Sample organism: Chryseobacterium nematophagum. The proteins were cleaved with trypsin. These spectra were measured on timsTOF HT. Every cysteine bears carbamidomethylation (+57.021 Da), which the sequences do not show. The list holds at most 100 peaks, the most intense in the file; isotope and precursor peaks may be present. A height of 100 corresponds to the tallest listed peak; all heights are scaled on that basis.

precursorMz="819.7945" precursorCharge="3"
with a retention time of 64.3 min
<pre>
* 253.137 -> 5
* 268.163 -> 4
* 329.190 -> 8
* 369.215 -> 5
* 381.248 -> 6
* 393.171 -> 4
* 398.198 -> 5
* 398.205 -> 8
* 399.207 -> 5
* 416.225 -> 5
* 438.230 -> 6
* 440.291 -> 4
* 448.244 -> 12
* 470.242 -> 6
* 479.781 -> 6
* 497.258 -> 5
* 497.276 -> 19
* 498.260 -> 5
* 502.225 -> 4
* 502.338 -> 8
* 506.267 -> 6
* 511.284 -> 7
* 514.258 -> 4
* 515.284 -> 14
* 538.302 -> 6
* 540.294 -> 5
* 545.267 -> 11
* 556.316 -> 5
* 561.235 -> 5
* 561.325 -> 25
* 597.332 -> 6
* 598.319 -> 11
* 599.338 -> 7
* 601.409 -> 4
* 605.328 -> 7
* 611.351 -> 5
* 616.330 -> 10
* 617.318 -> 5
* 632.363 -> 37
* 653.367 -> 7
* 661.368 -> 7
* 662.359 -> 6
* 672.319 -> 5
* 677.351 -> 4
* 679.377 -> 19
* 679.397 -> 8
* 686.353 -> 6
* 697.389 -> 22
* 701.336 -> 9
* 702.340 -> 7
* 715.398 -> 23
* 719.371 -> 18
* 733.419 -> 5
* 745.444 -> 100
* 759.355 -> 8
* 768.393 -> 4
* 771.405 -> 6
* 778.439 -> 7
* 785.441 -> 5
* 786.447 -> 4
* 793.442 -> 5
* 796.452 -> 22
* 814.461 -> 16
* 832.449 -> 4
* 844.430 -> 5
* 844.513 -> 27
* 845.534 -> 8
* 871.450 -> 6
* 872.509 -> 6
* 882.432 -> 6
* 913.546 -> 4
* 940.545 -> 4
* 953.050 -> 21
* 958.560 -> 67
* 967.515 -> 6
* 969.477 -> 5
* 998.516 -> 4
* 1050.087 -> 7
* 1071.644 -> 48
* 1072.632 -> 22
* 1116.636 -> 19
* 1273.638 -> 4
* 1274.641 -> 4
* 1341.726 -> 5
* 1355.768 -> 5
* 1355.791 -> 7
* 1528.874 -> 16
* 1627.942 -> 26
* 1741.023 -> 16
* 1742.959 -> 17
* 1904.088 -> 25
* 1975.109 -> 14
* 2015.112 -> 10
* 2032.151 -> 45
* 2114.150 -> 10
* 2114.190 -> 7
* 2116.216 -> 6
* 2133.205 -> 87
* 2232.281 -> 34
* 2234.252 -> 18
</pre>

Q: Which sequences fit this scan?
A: SIQSVTVVNSSGGGILNVLALTAEK
Match probability: 0.99

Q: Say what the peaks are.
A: 398.205 -> b4-H2O | 448.244 -> y4 | 479.781 -> y9²⁺ | 497.276 -> b5-H2O | 515.284 -> b5 | 561.325 -> y5 | 598.319 -> b6-H2O | 616.330 -> b6 | 632.363 -> y6 | 697.389 -> b7-H2O | 715.398 -> b7 | 745.444 -> y7 | 796.452 -> b8-H2O | 814.461 -> b8 | 844.513 -> y8 | 940.545 -> y9-H2O | 958.560 -> y9 | 998.516 -> b10-NH3 | 1071.644 -> y10 | 1273.638 -> b14 | 1274.641 -> b14 13C | 1355.791 -> y14 | 1742.959 -> y18
Likely also present: NLVTGAYLVNITDEAGKVVLNKK, 3+, precursor 820.47. Ions: 502.338 -> y4 | 719.371 -> b7 | 1528.874 -> y14 | 1627.942 -> y15 | 1741.023 -> y16 | 1904.088 -> y17 | 1975.109 -> y18 | 2032.151 -> y19 | 2133.205 -> y20